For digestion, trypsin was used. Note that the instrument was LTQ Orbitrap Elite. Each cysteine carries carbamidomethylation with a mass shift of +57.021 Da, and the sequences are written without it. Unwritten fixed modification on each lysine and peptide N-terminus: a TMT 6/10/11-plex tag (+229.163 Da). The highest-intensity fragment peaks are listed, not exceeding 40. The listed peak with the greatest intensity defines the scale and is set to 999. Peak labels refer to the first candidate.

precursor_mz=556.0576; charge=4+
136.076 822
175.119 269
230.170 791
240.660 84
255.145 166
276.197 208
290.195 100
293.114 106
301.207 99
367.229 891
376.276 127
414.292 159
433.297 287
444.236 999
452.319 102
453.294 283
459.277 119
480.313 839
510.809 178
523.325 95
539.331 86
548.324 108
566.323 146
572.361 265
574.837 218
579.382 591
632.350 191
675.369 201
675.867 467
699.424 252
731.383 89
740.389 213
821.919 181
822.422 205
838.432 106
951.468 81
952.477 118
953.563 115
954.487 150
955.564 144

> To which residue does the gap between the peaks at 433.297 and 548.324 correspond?
The two peaks differ by 115.027; this matches aspartate (D), residue mass 115.027.

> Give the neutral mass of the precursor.
Computed: 2220.201 Da. Method: (m/z − 1.00728) × 4.

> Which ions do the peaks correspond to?
376.276	y1 +K
433.297	y2 +G
548.324	y3 +D
453.294	y4²⁺ +K
510.809	y5²⁺ +D
574.837	y6²⁺ +Q
632.350	y7²⁺ +D
675.867	y8²⁺ +S
740.389	y9²⁺ +E
821.919	y10²⁺ +Y
367.229	b1 +H
480.313	b2 +L
240.660	b2²⁺
579.382	b3 +V
290.195	b3²⁺
566.323	y6-NH3²⁺
731.383	y9-H2O²⁺
452.319	a2
293.114	YE internal
136.076	imm Y
230.170	intact tag
822.422	y10²⁺ iso1

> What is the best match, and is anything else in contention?
HLVYESDQDKDGK
Reliability: confident

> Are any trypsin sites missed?
1 skipped, after K10.

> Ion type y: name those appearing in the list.
y1, y2, y3, y4, y5, y6, y7, y8, y9 and y10.